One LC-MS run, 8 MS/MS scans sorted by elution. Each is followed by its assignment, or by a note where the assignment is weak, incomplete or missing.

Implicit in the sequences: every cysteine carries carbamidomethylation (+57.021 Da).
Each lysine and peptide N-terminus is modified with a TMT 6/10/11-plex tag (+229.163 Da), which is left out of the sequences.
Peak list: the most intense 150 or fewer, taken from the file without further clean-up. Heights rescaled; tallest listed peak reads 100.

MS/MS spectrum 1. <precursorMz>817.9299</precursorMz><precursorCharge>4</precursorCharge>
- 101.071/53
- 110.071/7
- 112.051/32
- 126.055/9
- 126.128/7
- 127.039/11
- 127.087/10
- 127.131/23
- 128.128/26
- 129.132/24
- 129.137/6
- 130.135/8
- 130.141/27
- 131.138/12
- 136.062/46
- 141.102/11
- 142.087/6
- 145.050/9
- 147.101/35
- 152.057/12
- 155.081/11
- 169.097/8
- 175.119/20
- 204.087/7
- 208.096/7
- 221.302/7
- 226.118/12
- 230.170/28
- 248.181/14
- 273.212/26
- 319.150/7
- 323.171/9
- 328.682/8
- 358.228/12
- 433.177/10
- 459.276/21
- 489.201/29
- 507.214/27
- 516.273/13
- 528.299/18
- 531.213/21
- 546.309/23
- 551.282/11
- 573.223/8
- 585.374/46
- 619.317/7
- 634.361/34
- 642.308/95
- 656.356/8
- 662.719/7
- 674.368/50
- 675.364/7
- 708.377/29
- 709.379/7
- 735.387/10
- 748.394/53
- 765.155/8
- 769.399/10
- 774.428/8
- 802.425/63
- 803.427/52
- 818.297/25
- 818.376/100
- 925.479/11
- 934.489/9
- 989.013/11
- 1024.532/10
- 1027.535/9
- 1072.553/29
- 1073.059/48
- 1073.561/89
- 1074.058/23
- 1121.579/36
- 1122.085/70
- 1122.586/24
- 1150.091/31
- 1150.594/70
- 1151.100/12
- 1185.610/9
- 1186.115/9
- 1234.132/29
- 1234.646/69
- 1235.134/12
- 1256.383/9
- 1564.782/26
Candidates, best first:
1. QTSQQPAGPPAQQRPPPQGGPPQ(deam)PGPGPQR	70%
2. QTSQQPAGPPAQQRPPPQ(deam)GGPPQPGPGPQR	10%
3. QTSQQPAGPPAQ(deam)QRPPPQGGPPQPGPGPQR	5%
Too few site-determining ions to place the modification firmly.
Source protein: Synapsin-1 (Syn1, O88935) | Protein positions: 447-476
Identified fragments for the first candidate: 175.119 is y1+ +R, 708.377 is y7+, 934.489 is y9+ +PQ(deam), 516.273 is y10++ +P, 1564.782 is y16+, 989.013 is y19++ +QQR, 1024.532 is y20++ +A, 1073.059 is y21++ +P, 1121.579 is y22++ +P, 1150.091 is y23++ +G, 1185.610 is y24++ +A, 1234.132 is y25++ +P, 358.228 is b1+ +Q, 459.276 is b2+ +T, 546.309 is b3+ +S, 674.368 is b4+ +Q, 802.425 is b5+ +Q, 1027.535 is b8+ +PAG, 528.299 is b3-H2O+, 656.356 is b4-H2O+, 774.428 is a5+, 226.118 is int. PAG, 323.171 is int. PPQ, 101.071 is imm(Q), 230.170 is whole tag, 126.128 is reporter ion, 127.131 is reporter ion, 128.128 is reporter ion, 129.132 is reporter ion, 129.137 is reporter ion, 130.135 is reporter ion, 130.141 is reporter ion, 131.138 is reporter ion, 709.379 is y7+ isotope, 803.427 is b5+ isotope, 1073.561 is y21++ isotope, 1074.058 is y21++ 2nd isotope, 1122.085 is y22++ isotope, 1122.586 is y22++ 2nd isotope, 1150.594 is y23++ isotope, 1151.100 is y23++ 2nd isotope, 1186.115 is y24++ isotope

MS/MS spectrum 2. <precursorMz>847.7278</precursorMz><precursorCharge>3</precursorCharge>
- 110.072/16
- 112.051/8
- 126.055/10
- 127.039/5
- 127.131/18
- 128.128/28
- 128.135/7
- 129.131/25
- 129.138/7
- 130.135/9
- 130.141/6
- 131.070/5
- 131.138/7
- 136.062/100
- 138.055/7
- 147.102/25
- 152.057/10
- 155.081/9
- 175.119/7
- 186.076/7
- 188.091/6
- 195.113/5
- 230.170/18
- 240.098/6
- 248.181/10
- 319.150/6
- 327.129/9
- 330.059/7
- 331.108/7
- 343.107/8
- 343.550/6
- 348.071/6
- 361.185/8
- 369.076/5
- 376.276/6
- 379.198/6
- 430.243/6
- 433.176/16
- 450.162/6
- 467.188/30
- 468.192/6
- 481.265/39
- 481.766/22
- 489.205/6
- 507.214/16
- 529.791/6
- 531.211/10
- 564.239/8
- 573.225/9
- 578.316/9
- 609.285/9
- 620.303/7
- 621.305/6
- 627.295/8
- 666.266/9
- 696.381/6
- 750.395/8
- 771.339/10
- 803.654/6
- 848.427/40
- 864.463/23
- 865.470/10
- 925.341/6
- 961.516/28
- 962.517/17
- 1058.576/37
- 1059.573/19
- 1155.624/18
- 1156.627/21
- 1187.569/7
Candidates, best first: unidentified

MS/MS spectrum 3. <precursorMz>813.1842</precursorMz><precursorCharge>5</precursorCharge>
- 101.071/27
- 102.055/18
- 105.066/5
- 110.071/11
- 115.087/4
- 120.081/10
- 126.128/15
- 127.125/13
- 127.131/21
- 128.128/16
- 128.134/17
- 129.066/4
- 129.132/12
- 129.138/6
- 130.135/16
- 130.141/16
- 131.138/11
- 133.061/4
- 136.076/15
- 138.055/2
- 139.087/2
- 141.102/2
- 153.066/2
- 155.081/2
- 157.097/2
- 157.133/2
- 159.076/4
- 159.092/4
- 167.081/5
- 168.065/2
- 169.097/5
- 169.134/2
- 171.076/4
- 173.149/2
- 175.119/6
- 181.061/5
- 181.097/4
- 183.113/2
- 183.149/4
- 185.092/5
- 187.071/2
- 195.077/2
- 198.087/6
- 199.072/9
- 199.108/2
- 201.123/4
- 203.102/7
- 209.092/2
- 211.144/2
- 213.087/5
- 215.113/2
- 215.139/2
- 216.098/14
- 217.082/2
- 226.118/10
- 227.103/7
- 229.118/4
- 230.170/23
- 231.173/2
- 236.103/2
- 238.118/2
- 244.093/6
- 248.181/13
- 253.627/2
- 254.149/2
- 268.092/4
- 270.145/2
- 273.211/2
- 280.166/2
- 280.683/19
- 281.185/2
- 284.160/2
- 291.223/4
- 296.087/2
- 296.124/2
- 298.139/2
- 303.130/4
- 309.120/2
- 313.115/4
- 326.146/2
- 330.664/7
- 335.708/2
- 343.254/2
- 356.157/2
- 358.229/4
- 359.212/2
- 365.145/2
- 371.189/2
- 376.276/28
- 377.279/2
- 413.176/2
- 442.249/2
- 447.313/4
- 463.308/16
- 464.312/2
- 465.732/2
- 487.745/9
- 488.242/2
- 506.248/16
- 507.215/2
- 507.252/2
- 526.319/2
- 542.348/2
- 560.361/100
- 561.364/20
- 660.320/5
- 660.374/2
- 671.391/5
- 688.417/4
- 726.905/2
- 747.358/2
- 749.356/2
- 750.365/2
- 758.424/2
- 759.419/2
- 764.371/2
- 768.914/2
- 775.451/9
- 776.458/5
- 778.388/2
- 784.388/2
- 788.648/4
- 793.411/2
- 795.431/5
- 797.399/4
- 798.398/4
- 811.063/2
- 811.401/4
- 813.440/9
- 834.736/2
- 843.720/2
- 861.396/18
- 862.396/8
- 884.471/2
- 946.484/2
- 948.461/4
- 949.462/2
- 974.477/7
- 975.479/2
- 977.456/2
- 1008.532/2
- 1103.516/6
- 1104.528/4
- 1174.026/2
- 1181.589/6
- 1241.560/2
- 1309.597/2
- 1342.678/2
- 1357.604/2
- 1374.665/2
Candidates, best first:
1. EM(ox)PGSNIES(ph)S(ph)PEVEERPAVLSALDQSQSQPSK via the M+1 peak	25%
2. EM(ox)PGSNIESS(ph)PEVEERPAVLSALDQS(ph)QSQPSK via the M+1 peak	20%
3. EM(ox)PGSNIESS(ph)PEVEERPAVLS(ph)ALDQSQSQPSK via the M+1 peak	20%
4. EM(ox)PGSNIES(ph)SPEVEERPAVLSALDQS(ph)QSQPSK via the M+1 peak	5%
5. anything else	30%
Too few site-determining ions to place the modification firmly.
Identified fragments for the first candidate: 376.276 is y1+ +K, 463.308 is y2+ +S, 560.361 is y3+ +P, 280.683 is y3++, 688.417 is y4+ +Q, 775.451 is y5+ +S, 359.212 is b1+ +E, 506.248 is b2+ +M(ox), 660.320 is b4+ +PG, 747.358 is b5+ +S, 861.396 is b6+ +N, 974.477 is b7+ +I, 1103.516 is b8+ +E, 542.348 is y3-H2O+, 671.391 is y4-NH3+, 335.708 is y4-H2O++, 758.424 is y5-NH3+, 442.249 is b2-CH4SO+, 797.399 is b6-CH4SO+, 946.484 is a7+, 303.130 is int. SQS, 356.157 is int. PGSN, 101.071 is imm(Q), 102.055 is imm(E), 230.170 is whole tag, 126.128 is reporter ion, 127.125 is reporter ion, 127.131 is reporter ion, 128.128 is reporter ion, 128.134 is reporter ion, 129.132 is reporter ion, 129.138 is reporter ion, 130.135 is reporter ion, 130.141 is reporter ion, 131.138 is reporter ion, 231.173 is whole tag isotope, 281.185 is y3++ isotope, 377.279 is y1+ isotope, 464.312 is y2+ isotope, 507.252 is b2+ isotope, 561.364 is y3+ isotope, 776.458 is y5+ isotope, 798.398 is b6-CH4SO+ isotope, 862.396 is b6+ isotope, 975.479 is b7+ isotope, 1104.528 is b8+ isotope

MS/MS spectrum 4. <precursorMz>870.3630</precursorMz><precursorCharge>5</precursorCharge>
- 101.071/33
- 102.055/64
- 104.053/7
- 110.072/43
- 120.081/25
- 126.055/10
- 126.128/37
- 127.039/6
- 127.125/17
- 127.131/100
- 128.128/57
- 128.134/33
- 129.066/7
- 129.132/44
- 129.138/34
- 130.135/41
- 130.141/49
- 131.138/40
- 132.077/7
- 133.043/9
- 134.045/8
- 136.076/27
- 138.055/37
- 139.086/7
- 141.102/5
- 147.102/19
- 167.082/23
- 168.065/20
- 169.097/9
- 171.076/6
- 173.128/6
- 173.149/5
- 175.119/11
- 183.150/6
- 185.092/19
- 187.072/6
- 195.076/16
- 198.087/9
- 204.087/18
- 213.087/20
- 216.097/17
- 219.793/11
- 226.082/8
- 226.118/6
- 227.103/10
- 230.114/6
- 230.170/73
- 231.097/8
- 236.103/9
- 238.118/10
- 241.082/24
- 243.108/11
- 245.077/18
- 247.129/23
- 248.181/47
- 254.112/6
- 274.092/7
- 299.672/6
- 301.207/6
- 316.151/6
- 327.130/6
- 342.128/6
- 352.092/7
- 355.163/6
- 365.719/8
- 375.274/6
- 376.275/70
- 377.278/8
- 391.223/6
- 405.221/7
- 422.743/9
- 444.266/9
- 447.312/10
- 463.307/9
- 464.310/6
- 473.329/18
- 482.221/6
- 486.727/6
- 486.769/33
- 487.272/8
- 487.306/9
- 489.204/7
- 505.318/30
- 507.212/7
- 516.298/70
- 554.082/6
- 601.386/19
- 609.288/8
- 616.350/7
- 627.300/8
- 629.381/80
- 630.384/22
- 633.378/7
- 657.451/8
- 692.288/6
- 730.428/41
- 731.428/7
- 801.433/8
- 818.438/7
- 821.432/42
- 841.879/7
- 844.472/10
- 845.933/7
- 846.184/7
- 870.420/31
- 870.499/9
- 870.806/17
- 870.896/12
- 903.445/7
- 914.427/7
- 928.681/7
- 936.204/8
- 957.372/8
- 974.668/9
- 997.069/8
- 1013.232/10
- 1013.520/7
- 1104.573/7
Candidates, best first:
1. AASGITNQMS(ph)IDELSPCEEEAPSS(ph)PAEDEHNQNGNLD via the M+2 peak	15%
2. AASGITNQMSIDELS(ph)PCEEEAPSS(ph)PAEDEHNQNGNLD via the M+2 peak	15%
3. AASGITNQMS(ph)IDELS(ph)PCEEEAPSSPAEDEHNQNGNLD via the M+2 peak	10%
4. anything else	60%
Too few site-determining ions to place the modification firmly.
Identified fragments for the first candidate: 247.129 is y2+ +LD, 301.207 is b1+ +A, 516.298 is b4+ +ASG, 629.381 is b5+ +I, 730.428 is b6+ +T, 844.472 is b7+ +N, 601.386 is a5+, 101.071 is imm(Q), 102.055 is imm(E), 104.053 is imm(M), 110.072 is imm(H), 133.043 is imm(C(cam)), 230.170 is whole tag, 126.128 is reporter ion, 127.125 is reporter ion, 127.131 is reporter ion, 128.128 is reporter ion, 128.134 is reporter ion, 129.132 is reporter ion, 129.138 is reporter ion, 130.135 is reporter ion, 130.141 is reporter ion, 131.138 is reporter ion, 630.384 is b5+ isotope, 731.428 is b6+ isotope

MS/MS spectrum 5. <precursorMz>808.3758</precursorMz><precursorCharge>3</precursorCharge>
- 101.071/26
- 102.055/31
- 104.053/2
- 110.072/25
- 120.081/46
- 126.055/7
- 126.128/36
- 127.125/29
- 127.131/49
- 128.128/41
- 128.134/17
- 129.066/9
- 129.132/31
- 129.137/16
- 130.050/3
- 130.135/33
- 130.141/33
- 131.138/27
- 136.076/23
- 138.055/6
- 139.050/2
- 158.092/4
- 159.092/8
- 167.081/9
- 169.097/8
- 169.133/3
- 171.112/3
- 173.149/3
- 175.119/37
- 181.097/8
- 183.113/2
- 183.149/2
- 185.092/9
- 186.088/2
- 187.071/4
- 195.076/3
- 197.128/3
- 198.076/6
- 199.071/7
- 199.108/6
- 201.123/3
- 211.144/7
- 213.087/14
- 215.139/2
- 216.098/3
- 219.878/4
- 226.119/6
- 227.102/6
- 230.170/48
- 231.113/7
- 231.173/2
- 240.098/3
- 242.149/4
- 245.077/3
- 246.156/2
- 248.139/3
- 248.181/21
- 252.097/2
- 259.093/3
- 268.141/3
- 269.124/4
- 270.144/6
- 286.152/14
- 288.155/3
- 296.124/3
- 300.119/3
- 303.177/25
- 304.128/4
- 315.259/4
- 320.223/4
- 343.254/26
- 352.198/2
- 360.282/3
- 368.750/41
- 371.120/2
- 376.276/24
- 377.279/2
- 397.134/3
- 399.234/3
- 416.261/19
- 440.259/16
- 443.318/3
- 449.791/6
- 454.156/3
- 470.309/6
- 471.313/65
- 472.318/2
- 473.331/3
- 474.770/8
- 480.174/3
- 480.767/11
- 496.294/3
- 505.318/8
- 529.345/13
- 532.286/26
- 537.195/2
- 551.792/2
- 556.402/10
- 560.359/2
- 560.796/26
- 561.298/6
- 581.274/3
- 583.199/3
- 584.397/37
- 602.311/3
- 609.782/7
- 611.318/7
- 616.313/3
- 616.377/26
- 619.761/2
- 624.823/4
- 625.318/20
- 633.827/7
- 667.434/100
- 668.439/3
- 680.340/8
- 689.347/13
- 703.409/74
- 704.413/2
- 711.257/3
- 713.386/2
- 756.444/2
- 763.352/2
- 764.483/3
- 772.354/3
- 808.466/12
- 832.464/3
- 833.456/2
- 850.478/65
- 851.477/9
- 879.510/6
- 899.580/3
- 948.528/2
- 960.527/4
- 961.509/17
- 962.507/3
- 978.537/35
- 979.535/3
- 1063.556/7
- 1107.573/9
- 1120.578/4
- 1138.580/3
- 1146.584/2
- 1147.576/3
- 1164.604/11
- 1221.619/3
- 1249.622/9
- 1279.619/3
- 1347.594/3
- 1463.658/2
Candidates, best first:
1. LQIT(ph)PDS(ph)N(deam)GEQFSSLIQR	90%
Modifications: phosphorylation on T4, phosphorylation on S7 and deamidation on N8 | Source protein: E3 ubiquitin-protein ligase NEDD4-like (Nedd4l, Q8CFI0) | Protein positions: 344-361
Identified fragments: 175.119 is y1+ +R, 303.177 is y2+ +Q, 416.261 is y3+ +I, 529.345 is y4+ +L, 616.377 is y5+ +S, 703.409 is y6+ +S, 850.478 is y7+ +F, 978.537 is y8+ +Q, 1107.573 is y9+ +E, 1164.604 is y10+ +G, 1279.619 is y11+ +N(deam), 343.254 is b1+ +L, 471.313 is b2+ +Q, 584.397 is b3+ +I, 158.092 is y1-NH3+, 286.152 is y2-NH3+, 399.234 is y3-NH3+, 832.464 is y7-H2O+, 833.456 is y7-NH3+, 960.527 is y8-H2O+, 961.509 is y8-NH3+, 480.767 is y8-H2O++, 1146.584 is y10-H2O+, 1147.576 is y10-NH3+, 667.434 is b4-H3PO4+, 764.483 is b5-H3PO4+, 879.510 is b6-H3PO4+, 1347.594 is b10-H3PO4+, 315.259 is a1+, 443.318 is a2+, 556.402 is a3+, 183.113 is int. SL-H2O, 185.092 is int. PD-CO, 187.071 is int. GE, 201.123 is int. SL, 213.087 is int. PD, 242.149 is int. QI, 270.144 is int. SSL-H2O, 288.155 is int. SSL, 101.071 is imm(Q), 102.055 is imm(E), 120.081 is imm(F), 230.170 is whole tag, 126.128 is reporter ion, 127.125 is reporter ion, 127.131 is reporter ion, 128.128 is reporter ion, 128.134 is reporter ion, 129.132 is reporter ion, 129.137 is reporter ion, 130.135 is reporter ion, 130.141 is reporter ion, 131.138 is reporter ion, 231.173 is whole tag isotope, 472.318 is b2+ isotope, 668.439 is b4-H3PO4+ isotope, 704.413 is y6+ isotope, 851.477 is y7+ isotope, 962.507 is y8-NH3+ isotope, 979.535 is y8+ isotope

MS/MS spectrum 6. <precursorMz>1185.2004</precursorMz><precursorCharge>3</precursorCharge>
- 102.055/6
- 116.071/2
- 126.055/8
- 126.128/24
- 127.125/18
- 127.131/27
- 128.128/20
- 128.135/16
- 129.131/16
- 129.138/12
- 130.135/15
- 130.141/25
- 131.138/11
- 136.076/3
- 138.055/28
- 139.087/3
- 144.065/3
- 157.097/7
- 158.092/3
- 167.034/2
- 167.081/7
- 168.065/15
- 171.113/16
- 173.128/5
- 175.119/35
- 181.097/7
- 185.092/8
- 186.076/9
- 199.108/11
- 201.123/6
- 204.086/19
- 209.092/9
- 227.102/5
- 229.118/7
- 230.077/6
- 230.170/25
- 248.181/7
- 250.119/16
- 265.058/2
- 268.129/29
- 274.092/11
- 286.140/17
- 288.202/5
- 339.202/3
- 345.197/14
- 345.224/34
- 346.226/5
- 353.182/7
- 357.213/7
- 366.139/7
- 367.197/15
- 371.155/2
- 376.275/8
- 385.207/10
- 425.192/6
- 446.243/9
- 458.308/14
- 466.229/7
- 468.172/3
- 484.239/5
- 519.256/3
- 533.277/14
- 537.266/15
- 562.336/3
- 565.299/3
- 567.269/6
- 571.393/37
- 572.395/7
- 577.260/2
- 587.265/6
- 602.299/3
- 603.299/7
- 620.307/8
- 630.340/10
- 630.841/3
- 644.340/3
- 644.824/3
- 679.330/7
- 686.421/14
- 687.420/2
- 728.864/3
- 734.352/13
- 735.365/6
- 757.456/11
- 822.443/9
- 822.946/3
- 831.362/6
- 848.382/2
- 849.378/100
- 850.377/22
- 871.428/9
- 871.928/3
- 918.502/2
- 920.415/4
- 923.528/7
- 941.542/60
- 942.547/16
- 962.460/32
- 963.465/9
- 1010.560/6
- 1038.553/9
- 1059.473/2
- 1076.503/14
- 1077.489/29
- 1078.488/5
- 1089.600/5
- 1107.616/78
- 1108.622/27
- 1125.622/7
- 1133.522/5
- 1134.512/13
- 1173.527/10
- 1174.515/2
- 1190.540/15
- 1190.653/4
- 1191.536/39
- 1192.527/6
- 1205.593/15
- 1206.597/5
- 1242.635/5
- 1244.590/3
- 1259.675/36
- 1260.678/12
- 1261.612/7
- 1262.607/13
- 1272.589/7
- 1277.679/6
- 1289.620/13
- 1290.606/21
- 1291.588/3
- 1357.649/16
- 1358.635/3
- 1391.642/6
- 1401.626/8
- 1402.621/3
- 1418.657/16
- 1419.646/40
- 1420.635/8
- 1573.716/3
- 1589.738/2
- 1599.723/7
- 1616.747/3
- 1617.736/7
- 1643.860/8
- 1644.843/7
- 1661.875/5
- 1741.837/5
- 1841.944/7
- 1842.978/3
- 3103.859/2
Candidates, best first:
1. DTSSNDINGGVEPTPSTVS(ph)T(ph)PS(ph)PSADLLGLR	40%
2. DTSSNDINGGVEPTPS(ph)TVST(ph)PS(ph)PSADLLGLR	25%
3. DTSSNDINGGVEPTPST(ph)VST(ph)PS(ph)PSADLLGLR	20%
4. anything else	15%
Too few site-determining ions to place the modification firmly.
Source protein: AP-2 complex subunit alpha-1 (Ap2a1, P17426) | Protein positions: 634-664
Identified fragments for the first candidate: 175.119 is y1+ +R, 288.202 is y2+ +L, 345.224 is y3+ +G, 458.308 is y4+ +L, 571.393 is y5+ +L, 686.421 is y6+ +D, 757.456 is y7+ +A, 941.542 is y9+ +PS, 1205.593 is y11+ +PS(ph), 603.299 is y11++, 345.197 is b1+ +D, 446.243 is b2+ +T, 533.277 is b3+ +S, 620.307 is b4+ +S, 734.352 is b5+ +N, 849.378 is b6+ +D, 962.460 is b7+ +I, 1076.503 is b8+ +N, 1133.522 is b9+ +G, 1190.540 is b10+ +G, 1289.620 is b11+ +V, 1418.657 is b12+ +E, 1616.747 is b14+ +PT, 158.092 is y1-NH3+, 923.528 is y9-H2O+, 1010.560 is y10-H3PO4+, 1107.616 is y11-H3PO4+, 644.824 is y12-H3PO4++, 920.415 is y17-H3PO4++, 602.299 is b4-H2O+, 831.362 is b6-H2O+, 1059.473 is b8-NH3+, 1173.527 is b10-NH3+, 1272.589 is b11-NH3+, 1401.626 is b12-NH3+, 1599.723 is b14-NH3+, 157.097 is int. GV, 167.081 is int. PS-H2O, 171.113 is int. LG, 173.128 is int. TV-CO, 181.097 is int. PT-H2O, 185.092 is int. PS, 199.108 is int. PT, 201.123 is int. TV, 209.092 is int. EP-H2O, 227.102 is int. EP, 229.118 is int. DI, 230.077 is int. ND, 265.058 is int. PS(ph), 268.129 is int. GVE-H2O, 286.140 is int. GVE, 371.155 is int. PSAD, 385.207 is int. PSTV, 484.239 is int. PTPST, 102.055 is imm(E), 230.170 is whole tag, 126.128 is reporter ion, 127.125 is reporter ion, 127.131 is reporter ion, 128.128 is reporter ion, 128.135 is reporter ion, 129.131 is reporter ion, 129.138 is reporter ion, 130.135 is reporter ion, 130.141 is reporter ion, 131.138 is reporter ion, 346.226 is y3+ isotope, 572.395 is y5+ isotope, 687.420 is y6+ isotope, 850.377 is b6+ isotope, 942.547 is y9+ isotope, 963.465 is b7+ isotope, 1108.622 is y11-H3PO4+ isotope, 1206.597 is y11+ isotope, 1402.621 is b12-NH3+ isotope

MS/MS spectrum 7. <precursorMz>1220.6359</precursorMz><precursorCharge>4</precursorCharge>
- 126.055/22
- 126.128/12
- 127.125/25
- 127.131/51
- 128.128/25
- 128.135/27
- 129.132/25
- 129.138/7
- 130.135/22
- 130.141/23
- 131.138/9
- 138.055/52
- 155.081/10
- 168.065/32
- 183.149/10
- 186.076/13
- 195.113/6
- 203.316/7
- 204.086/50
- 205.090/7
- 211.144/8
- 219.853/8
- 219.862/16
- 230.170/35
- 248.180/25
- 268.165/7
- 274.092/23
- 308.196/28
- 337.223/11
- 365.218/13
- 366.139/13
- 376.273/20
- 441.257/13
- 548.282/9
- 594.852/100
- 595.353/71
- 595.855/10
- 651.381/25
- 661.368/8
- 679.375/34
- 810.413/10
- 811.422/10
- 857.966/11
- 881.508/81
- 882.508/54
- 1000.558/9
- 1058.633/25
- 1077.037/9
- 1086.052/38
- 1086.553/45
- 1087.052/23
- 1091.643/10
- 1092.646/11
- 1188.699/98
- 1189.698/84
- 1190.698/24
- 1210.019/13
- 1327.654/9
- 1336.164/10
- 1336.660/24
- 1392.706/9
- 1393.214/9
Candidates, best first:
1. SQQQKPEEEAVSSSQS(ph)PTATEIPGPLGSGLMPPLPFFNK via the M+1 peak	20%
2. SQQQKPEEEAVS(ph)SSQSPTATEIPGPLGSGLMPPLPFFNK via the M+1 peak	10%
3. SQQQKPEEEAVSS(ph)SQSPTATEIPGPLGSGLMPPLPFFNK via the M+1 peak	10%
4. SQQQKPEEEAVSSS(ph)QSPTATEIPGPLGSGLMPPLPFFNK via the M+1 peak	10%
5. anything else	50%
Too few site-determining ions to place the modification firmly.
Identified fragments for the first candidate: 376.273 is y1+ +K, 881.508 is y5+, 441.257 is y5++, 1091.643 is y7+ +PL, 1188.699 is y8+ +P, 594.852 is y8++, 1058.633 is b5+, 1086.052 is b16-H3PO4++, 155.081 is int. PG, 183.149 is int. IP-CO, 195.113 is int. PP, 211.144 is int. IP, 268.165 is int. IPG, 308.196 is int. PPL, 365.218 is int. IPGP, 230.170 is whole tag, 126.128 is reporter ion, 127.125 is reporter ion, 127.131 is reporter ion, 128.128 is reporter ion, 128.135 is reporter ion, 129.132 is reporter ion, 129.138 is reporter ion, 130.135 is reporter ion, 130.141 is reporter ion, 131.138 is reporter ion, 595.353 is y8++ isotope, 595.855 is y8++ 2nd isotope, 882.508 is y5+ isotope, 1086.553 is b16-H3PO4++ isotope, 1087.052 is b16-H3PO4++ 2nd isotope, 1092.646 is y7+ isotope, 1189.698 is y8+ isotope, 1190.698 is y8+ 2nd isotope

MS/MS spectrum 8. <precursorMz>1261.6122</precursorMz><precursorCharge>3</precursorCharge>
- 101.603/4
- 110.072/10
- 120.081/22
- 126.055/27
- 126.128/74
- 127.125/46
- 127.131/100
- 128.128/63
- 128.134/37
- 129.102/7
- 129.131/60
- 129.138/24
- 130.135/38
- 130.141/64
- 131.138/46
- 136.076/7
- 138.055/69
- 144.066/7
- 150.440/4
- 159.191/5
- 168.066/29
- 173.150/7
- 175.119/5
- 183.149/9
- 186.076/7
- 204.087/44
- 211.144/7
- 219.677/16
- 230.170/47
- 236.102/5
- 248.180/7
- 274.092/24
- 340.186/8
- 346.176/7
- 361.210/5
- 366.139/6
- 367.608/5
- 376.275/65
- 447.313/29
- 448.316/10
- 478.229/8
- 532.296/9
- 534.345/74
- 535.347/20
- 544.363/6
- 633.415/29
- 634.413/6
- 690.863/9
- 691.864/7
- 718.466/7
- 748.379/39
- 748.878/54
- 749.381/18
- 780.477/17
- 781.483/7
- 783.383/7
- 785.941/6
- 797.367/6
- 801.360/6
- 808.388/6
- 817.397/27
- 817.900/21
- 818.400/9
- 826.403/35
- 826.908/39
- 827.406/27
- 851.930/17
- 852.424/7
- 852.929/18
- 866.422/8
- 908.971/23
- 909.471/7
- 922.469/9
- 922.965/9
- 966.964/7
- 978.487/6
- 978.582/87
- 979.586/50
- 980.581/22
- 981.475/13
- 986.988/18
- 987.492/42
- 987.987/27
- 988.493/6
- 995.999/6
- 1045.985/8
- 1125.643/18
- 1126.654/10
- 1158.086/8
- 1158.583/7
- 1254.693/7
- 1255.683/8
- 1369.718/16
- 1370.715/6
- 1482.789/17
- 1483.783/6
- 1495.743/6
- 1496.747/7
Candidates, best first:
1. MKESET(ph)FSDSS(ph)PIEIIDEFPTFVSAK via the M+1 peak	45%
2. MKESETFS(ph)DSS(ph)PIEIIDEFPTFVSAK via the M+1 peak	30%
3. MKES(ph)ETFSDSS(ph)PIEIIDEFPTFVSAK via the M+1 peak	10%
4. MKESET(ph)FSDS(ph)SPIEIIDEFPTFVSAK via the M+1 peak	5%
Too few site-determining ions to place the modification firmly.
Source protein: Reticulon-4 (Rtn4, Q99P72) | Protein positions: 829-854
Identified fragments for the first candidate: 376.275 is y1+ +K, 447.313 is y2+ +A, 534.345 is y3+ +S, 633.415 is y4+ +V, 780.477 is y5+ +F, 978.582 is y7+ +PT, 1125.643 is y8+ +F, 1254.693 is y9+ +E, 1369.718 is y10+ +D, 361.210 is b1+ +M, 718.466 is b2+ +K, 532.296 is b5++ +ESE, 797.367 is b9++, 690.863 is b8-H3PO4++, 1495.743 is b9-H3PO4+, 748.379 is b9-H3PO4++, 183.149 is int. PI-CO, 211.144 is int. PI, 340.186 is int. PIE, 346.176 is int. FPT, 120.081 is imm(F), 230.170 is whole tag, 126.128 is reporter ion, 127.125 is reporter ion, 127.131 is reporter ion, 128.128 is reporter ion, 128.134 is reporter ion, 129.131 is reporter ion, 129.138 is reporter ion, 130.135 is reporter ion, 130.141 is reporter ion, 131.138 is reporter ion, 448.316 is y2+ isotope, 535.347 is y3+ isotope, 634.413 is y4+ isotope, 748.878 is b9-H3PO4++ isotope, 749.381 is b9-H3PO4++ 2nd isotope, 781.483 is y5+ isotope, 979.586 is y7+ isotope, 1126.654 is y8+ isotope, 1370.715 is y10+ isotope, 1496.747 is b9-H3PO4+ isotope

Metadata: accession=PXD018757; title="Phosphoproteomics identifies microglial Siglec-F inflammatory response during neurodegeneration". Sample origin: Mus musculus. The enzyme used for digestion was trypsin. Frag. method: HCD.